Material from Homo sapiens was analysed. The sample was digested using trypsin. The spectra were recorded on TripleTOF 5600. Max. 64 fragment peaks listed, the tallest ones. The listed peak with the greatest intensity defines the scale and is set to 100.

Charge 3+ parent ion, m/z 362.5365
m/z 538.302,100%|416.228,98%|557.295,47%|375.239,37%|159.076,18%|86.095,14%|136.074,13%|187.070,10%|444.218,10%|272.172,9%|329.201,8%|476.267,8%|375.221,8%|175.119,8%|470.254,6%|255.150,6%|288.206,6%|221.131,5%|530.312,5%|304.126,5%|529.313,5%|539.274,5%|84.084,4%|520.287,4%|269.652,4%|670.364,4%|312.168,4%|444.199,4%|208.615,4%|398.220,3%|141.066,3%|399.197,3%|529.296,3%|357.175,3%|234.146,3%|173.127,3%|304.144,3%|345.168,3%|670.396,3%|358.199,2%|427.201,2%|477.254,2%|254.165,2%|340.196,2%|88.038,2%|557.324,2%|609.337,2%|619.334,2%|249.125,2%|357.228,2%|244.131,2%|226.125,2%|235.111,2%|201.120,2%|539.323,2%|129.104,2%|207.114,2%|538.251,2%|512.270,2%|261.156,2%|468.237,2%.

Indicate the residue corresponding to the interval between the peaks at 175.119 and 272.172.
The two peaks differ by 97.053; this matches proline (P), residue mass 97.053.

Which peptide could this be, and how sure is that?
DKAELISGPR
Match probability: 98%

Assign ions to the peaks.
immonium L/I 86.10
a1+ 88.04
y1+ 175.12
y4++ 208.62
b2+ 244.13
y2-NH3+ 255.15
y2+ 272.17
y3-NH3+ 312.17
y4-H2O+ 398.22
y4-NH3+ 399.20
y4+ 416.23
a5+ 529.30
y5+ 529.31
b5-H2O+ 539.27
b5+ 557.30
b6+ 670.36

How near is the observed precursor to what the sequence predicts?
Theory gives m/z 362.5365; the error is then 0.0 ppm.

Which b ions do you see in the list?
b2, b5 and b6.